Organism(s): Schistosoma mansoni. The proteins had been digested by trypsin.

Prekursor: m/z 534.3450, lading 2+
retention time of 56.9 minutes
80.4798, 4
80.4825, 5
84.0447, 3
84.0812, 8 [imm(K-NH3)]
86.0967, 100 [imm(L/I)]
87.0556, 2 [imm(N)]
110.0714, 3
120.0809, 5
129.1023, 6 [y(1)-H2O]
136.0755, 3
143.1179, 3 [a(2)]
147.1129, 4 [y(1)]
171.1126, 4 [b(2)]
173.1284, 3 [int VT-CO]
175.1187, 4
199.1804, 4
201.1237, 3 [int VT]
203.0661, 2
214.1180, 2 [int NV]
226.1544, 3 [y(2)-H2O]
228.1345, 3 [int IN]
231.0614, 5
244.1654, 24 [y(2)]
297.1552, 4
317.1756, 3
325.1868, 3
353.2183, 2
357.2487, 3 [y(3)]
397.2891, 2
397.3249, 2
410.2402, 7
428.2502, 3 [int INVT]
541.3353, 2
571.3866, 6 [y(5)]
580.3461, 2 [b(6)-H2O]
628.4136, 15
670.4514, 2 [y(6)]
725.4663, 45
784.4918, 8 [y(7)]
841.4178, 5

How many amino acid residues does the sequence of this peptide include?
10 residues.

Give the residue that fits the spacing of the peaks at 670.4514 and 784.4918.
Between the peaks lies a gap of 114.0404, matching asparagine (N), for which the residue mass is 114.0429.

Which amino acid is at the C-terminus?
It is lysine (K).

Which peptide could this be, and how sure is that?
{"LGINVTLIPK": "almost certain"}